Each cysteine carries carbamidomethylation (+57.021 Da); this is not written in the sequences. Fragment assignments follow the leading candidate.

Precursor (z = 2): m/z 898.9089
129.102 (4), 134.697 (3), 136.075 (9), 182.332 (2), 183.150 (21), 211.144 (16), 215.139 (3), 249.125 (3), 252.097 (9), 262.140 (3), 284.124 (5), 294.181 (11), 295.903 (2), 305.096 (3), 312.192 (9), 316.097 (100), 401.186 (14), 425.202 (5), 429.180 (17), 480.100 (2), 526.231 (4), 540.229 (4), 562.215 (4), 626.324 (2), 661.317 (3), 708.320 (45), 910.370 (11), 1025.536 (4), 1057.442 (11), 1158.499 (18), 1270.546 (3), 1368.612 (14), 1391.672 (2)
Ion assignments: y1-H2O at 129.102 | Imm-Y at 136.075 | internal LP-CO at 183.150 | internal LP at 211.144 | internal LT at 215.139 | internal TF at 249.125 | b3-CH4SO at 252.097 | y2 at 262.140 | internal DPA at 284.124 | internal PLT-H2O at 294.181 | internal PLT at 312.192 | b3 at 316.097 | a4 at 401.186 | y3 at 425.202 | b4 at 429.180 | b5 at 526.231 | y4 at 540.229 | internal PADYD at 562.215 | internal PLTFSD at 661.317 | y6 at 708.320 | y8 at 910.370 | y9 at 1057.442 | y10 at 1158.499 | y12 at 1368.612
Peptide candidates:
* [Gln->pyro-Glu]-QGM[Oxidation]LPLTFSDPADYDK, 0.99
Modified residues: cyclisation to pyroglutamate on the N-terminus and oxidation on M3; Theoretical neutral mass: 1795.7975 Da; Mass error: +3.2 ppm; Bond coverage: 10 of 15; Organism: Sordaria macrospora

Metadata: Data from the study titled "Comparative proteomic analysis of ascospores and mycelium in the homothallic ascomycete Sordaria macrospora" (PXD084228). Sampled organism(s): Sordaria macrospora. The sample: genotype: wild type; medium: SWG medium. Protease for the digest: trypsin. Peptides were fragmented with HCD and the spectra were recorded on Q Exactive HF.